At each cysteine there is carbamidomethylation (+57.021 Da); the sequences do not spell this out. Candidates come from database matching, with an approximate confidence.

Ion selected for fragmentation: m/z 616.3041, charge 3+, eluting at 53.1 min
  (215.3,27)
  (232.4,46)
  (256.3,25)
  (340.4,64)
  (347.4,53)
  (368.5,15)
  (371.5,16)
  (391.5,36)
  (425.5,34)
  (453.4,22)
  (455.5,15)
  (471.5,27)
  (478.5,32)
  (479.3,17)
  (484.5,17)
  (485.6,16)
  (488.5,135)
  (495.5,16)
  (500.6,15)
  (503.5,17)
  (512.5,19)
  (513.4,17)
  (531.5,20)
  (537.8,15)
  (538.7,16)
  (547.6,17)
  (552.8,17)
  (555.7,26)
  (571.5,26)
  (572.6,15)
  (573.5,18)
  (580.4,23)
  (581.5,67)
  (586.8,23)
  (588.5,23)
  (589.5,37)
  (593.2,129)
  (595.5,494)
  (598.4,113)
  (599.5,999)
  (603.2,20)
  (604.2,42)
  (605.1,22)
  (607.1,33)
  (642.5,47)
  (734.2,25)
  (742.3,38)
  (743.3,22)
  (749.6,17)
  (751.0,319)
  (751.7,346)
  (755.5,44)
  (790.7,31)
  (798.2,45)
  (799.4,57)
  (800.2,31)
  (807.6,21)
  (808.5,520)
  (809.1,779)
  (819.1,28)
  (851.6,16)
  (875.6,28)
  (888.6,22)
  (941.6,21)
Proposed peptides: {"ACDPADLYSVLSALHSK": "99%"}
Theoretical neutral mass: 1845.8931 Da
Precursor error: -1.4 ppm
Cleavages seen: 7 of 16
Protein: tRNA-splicing endonuclease subunit Sen15 domain-containing protein (CHLRE_01g015650v5, A8HPJ9)
Species: Chlamydomonas reinhardtii
Measured neutral mass: 1845.890 Da
Residues the ladder does not order: A1-C2, P4-Y8, S9-V10, A13-H15, S16-K17
Marked peaks: 555.7 -> y5, 642.5 -> y6 +S, 755.5 -> y7 +L, 941.6 -> y9 +SV, 471.5 -> y9++, 751.0 -> y14++, 808.5 -> y15++ +D, 232.4 -> b2 +AC, 347.4 -> b3 +D, 807.6 -> b15++, 488.5 -> b9-H2O++

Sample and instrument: This sample is of Chlamydomonas reinhardtii origin. The peptides come from proteins digested with trypsin. Fragmentation technique: CID. Fragment m/z values are accurate only to about 0.5.